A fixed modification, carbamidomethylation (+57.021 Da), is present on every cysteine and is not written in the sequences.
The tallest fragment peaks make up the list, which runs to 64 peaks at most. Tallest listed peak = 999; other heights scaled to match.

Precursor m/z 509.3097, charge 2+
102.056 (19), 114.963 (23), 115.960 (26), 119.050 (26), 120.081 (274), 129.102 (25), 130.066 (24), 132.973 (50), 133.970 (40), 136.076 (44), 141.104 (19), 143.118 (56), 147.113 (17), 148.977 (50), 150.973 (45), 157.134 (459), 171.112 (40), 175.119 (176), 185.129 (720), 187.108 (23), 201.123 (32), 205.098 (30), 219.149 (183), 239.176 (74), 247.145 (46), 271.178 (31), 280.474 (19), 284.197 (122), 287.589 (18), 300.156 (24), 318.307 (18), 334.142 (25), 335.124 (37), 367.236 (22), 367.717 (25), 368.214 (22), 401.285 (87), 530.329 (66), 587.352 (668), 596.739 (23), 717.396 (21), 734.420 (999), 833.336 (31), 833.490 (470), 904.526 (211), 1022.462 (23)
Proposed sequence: LAVFGELLR, 0.99
Modifications: none | Formula: C48H80N12O12 | Calculated monoisotopic mass: 1016.6019 Da | Precursor error: +2.9 ppm | Intensity explained: 87% | Bonds covered: 7 of 8 | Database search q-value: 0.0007 | Order not fixed by the main ion series: none
Explained peaks:
m/z 175.12: y1
m/z 401.29: y3
m/z 530.33: y4
m/z 587.35: y5
m/z 734.42: y6
m/z 367.72: y6^2
m/z 833.49: y7
m/z 904.53: y8
m/z 185.13: b2
m/z 284.20: b3
m/z 271.18: y2-NH3
m/z 717.40: y6-NH3
m/z 157.13: a2
m/z 143.12: AV-CO internal
m/z 171.11: AV internal
m/z 205.10: FG internal
m/z 219.15: VF-CO internal
m/z 247.15: VF internal
m/z 300.16: GEL internal
m/z 334.14: FGE internal
m/z 102.06: imm(E)
m/z 120.08: imm(F)

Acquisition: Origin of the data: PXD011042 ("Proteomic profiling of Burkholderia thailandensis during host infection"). Species in the dataset: Homo sapiens and Burkholderia thailandensis. Click reaction with biotin-alkyne and streptavidin enrichment; short SDS-PAGE lane cut into 10 bands, in-gel trypsin digestion; nanoLC C18 coupled to Q Exactive, data-dependent top-15, label-free spectral counting. Sample details: extract: total lysate (input); fraction: gel band 9. Peptides were generated by digestion with trypsin. Acquired on Q Exactive.